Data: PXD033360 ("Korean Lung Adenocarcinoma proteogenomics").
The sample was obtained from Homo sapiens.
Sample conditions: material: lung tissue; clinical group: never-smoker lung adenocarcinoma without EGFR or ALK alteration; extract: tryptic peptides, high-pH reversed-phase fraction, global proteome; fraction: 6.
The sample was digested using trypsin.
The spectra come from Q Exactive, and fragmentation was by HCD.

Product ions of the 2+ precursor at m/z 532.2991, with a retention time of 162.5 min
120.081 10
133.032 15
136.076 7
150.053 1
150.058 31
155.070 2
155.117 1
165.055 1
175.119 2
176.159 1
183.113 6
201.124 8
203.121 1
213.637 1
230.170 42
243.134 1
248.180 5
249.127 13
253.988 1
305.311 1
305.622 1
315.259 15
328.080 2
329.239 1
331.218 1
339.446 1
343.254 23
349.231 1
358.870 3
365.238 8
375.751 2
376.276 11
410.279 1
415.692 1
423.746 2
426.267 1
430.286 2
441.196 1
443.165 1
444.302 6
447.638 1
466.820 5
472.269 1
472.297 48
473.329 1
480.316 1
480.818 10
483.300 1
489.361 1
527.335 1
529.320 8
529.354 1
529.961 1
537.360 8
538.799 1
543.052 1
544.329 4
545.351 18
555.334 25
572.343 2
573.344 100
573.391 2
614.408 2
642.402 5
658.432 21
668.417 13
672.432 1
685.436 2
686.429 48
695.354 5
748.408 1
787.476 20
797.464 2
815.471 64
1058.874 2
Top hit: [+229.1629]-IETIEVM
Certainty: secure
Formula: C44[13C]4H83N8[15N]O15S
Monoisotopic mass: 1062.5834 Da
Intensity explained: 73%
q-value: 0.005
Taxon: Homo sapiens
Annotation: 150.06: y1+, 230.17: tag ion, 243.13: int IE, 249.13: y2+, 315.26: a1+, 343.25: b1+, 444.30: a2+, 472.30: b2+, 545.35: a3+, 555.33: b3-H2O+, 573.34: b3+, 658.43: a4+, 668.42: b4-H2O+, 686.43: b4+, 787.48: a5+, 797.46: b5-H2O+, 815.47: b5+